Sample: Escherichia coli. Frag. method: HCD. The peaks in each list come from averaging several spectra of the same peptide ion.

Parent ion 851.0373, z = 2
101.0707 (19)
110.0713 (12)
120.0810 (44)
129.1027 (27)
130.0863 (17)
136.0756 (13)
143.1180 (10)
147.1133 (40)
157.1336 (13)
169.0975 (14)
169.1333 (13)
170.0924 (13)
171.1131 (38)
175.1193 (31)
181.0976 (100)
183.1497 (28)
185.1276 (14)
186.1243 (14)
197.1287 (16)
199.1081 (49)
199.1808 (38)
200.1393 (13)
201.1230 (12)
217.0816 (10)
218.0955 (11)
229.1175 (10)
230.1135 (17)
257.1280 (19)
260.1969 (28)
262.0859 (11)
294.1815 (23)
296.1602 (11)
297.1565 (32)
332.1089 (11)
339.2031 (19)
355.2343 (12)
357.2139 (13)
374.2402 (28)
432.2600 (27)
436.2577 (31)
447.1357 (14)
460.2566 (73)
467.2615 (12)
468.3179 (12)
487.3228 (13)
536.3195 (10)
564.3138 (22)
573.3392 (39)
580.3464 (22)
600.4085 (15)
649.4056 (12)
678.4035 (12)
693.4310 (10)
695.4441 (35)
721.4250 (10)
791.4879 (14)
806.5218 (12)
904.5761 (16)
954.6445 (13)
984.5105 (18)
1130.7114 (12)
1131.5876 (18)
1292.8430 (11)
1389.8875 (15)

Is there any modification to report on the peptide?
None.

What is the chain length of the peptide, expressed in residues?
Its length is 16 residues.

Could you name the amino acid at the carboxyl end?
It is lysine (K).

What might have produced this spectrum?
PTLPPLQGALILLNLK [99%]

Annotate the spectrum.
147.1133 (y1); 260.1969 (y2); 374.2402 (y3); 487.3228 (y4); 600.4085 (y5); 954.6445 (y9); 1292.8430 (y12); 1389.8875 (y13); 695.4441 (y13^2); 199.1081 (b2); 129.1027 (y1-H2O); 130.0863 (y1-NH3); 357.2139 (y3-NH3); 181.0976 (b2-H2O); 294.1815 (b3-H2O); 171.1131 (a2); 257.1280 (internal QGA); 339.2031 (internal PLQ); 355.2343 (internal GALI); 436.2577 (internal PPLQ); 467.2615 (internal PLQGA); 564.3138 (internal PPLQGA); 580.3464 (internal PLQGAL); 101.0707 (imm. Q)

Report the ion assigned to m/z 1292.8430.
The peak at m/z 1292.8430 comes from y12, that is, the last 12 residues (PLQGALILLNLK), charge 1+.

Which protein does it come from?
Cytidine deaminase (cdd, P0ABF6), residues 235 to 250.

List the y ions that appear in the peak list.
y1, y2, y3, y4, y5, y9, y12 and y13.